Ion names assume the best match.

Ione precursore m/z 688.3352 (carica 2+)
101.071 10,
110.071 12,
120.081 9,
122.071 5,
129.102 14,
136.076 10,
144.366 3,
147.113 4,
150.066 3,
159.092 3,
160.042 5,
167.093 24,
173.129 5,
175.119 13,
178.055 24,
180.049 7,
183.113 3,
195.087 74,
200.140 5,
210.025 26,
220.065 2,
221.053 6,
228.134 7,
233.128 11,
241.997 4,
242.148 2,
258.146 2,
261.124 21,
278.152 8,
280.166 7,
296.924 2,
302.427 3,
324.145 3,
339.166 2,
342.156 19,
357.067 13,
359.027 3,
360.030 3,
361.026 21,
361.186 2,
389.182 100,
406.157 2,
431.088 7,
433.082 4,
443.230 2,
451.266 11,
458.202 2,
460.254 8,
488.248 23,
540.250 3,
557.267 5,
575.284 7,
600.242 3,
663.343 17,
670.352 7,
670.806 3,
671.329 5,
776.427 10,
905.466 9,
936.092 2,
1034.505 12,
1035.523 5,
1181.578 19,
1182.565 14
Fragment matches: 175.12 is y(1) +R, 451.27 is y(3) +YL, 663.34 is y(5) +PD, 776.43 is y(6) +L, 905.47 is y(7) +E, 1034.51 is y(8) +E, 1181.58 is y(9) +F, 195.09 is b(2) +GH, 342.16 is b(3) +F, 600.24 is b(5) +EE, 324.15 is b(3)-H2O, 167.09 is a(2), 406.16 is internal FEE, 110.07 is imm. H, 120.08 is imm. F, 136.08 is imm. Y
Suggested sequence: GHFEELPDYLR
Chance of being right: 99%
Other possibilities: none in contention
Chemical formula: C63H90N16O19; Precursor mass error: -0.7 ppm; Bond coverage: 7 of 10; Neutral mass: 1374.656 Da; Residues the ladder does not order: G1-H2, P7-D8, Y9-L10

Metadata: enzyme=trypsin. The spectra were recorded on Orbitrap Fusion. Peaks come from MaxQuant's processed lists, in which most multiply charged fragments are given as 1+.